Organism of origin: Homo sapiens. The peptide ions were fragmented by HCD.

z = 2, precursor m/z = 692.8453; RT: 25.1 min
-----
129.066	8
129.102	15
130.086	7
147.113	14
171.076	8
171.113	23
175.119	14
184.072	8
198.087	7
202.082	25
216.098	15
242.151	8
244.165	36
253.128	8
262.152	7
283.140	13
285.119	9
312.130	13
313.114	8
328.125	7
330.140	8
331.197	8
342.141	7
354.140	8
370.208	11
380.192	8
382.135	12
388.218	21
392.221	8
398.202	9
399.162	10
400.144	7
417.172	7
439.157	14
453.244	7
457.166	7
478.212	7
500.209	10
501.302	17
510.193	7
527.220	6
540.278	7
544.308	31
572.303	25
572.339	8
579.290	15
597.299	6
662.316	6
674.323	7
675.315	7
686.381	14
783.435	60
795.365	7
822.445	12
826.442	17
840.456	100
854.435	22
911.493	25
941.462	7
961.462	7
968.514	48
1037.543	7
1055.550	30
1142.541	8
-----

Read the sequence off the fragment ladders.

Precursor (2+) at m/z 692.8453: neutral mass 1383.676 Da.

Take water plus a proton (19.018) as the start and read the y series from the C-terminus:
y1 147.113: +128.095 = K
y2 244.165: +97.052 = P
y3 331.197: +87.032 = S
y4 388.218: +57.021 = G
y5 501.302: +113.084 = L/I
y6 572.339: +71.037 = A
y 686.381: +114.042 = perhaps N, or G + G
y 783.435: +97.054 = P
y 840.456: +57.021 = G
y 911.493: +71.037 = A
y 968.514: +57.021 = G
y 1055.550: +87.036 = S
MH+ exceeds the last y ion by 329.13, corresponding to an unresolved gap

b series, reading in from the N-terminus, initial value a proton (1.007):
b 129.066: +128.059 = a gap that fits Q, or A + G (order open)
b 216.098: +87.032 = S
b 330.140: +114.042 = N
b 417.172: +87.032 = S

Together the steps give [128.059]SNSGAGP[114.042]ALGSPK, with each open stretch written as its mass. L is written for L/I.

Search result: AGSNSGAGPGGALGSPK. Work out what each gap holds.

The gap of 128.059 is AG, calculated 128.059.
The gap of 114.042 is GG, calculated 114.043.
The whole peptide comes to 1383.674 Da, against 1383.676 measured.

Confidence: 0.99
What each peak is:
129.066 → b2
129.102 → y1-H2O
130.086 → y1-NH3
147.113 → y1
171.113 → internal LG
184.072 → internal SN-H2O
198.087 → b3-H2O
202.082 → internal SN
216.098 → b3
242.151 → internal GAL
244.165 → y2
283.140 → internal GAGP
312.130 → b4-H2O
313.114 → b4-NH3
330.140 → b4
331.197 → y3
370.208 → y4-H2O
388.218 → y4
392.221 → y9 2+
399.162 → b5-H2O
400.144 → b5-NH3
417.172 → b5
453.244 → internal PGGALG
457.166 → b6-NH3
501.302 → y5
527.220 → b7-H2O
572.339 → y6
686.381 → y8
783.435 → y9
822.445 → y10-H2O
840.456 → y10
911.493 → y11
968.514 → y12
1037.543 → y13-H2O
1055.550 → y13